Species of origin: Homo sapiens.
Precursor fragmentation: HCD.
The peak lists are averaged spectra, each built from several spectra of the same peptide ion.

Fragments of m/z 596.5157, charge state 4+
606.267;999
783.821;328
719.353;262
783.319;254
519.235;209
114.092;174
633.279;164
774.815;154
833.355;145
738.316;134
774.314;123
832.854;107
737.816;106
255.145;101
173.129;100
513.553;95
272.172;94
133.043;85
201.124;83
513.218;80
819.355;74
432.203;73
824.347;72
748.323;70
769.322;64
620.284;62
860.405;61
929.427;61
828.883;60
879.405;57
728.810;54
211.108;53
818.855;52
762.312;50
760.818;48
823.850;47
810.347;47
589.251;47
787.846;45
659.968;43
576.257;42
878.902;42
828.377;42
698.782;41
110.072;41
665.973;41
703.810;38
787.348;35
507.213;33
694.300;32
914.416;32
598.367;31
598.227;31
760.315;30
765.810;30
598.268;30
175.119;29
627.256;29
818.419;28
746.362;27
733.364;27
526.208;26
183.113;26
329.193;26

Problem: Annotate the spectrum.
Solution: 175.12 -> y1 +R | 272.17 -> y2 +P | 432.20 -> y3 +C[Carbamidomethyl] | 519.24 -> y4 +S | 606.27 -> y5 +S | 719.35 -> y6 +I | 818.42 -> y7 +V | 828.38 -> y13^2+ | 878.90 -> y14^2+ +T | 929.43 -> y15^2+ +T | 526.21 -> b4 | 627.26 -> b5 +T | 783.32 -> b12^2+ | 832.85 -> b13^2+ +V | 255.15 -> y2-NH3 | 211.11 -> b2-H2O | 694.30 -> b11-H2O^2+ | 774.31 -> b12-H2O^2+ | 823.85 -> b13-H2O^2+ | 824.35 -> b13-NH3^2+ | 114.09 -> a1 | 201.12 -> a2 | 110.07 -> immonium H | 133.04 -> immonium C(cam) | 774.82 -> b12-H2O^2+ isotope | 783.82 -> b12^2+ isotope | 828.88 -> y13^2+ isotope | 833.36 -> b13^2+ isotope | 879.41 -> y14^2+ isotope

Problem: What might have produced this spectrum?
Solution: [Acetyl]-VSC[Carbamidomethyl]HTTC[Carbamidomethyl]YRPTC[Carbamidomethyl]VISSC[Carbamidomethyl]PR (secure)

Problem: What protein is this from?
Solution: Keratin-associated protein 4-9 (KRTAP4-9, Q9BYQ8), residues 183 to 201 (shared; other genes: 1).

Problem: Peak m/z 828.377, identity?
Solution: The ion at m/z 828.377 is y13^2+, corresponding to the last 13 residues (CYRPTCVISSCPR), charge 2+.

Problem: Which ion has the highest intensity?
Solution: The peak at m/z 606.267 is the ion y5, which here means the last 5 residues (SSCPR), charge 1+.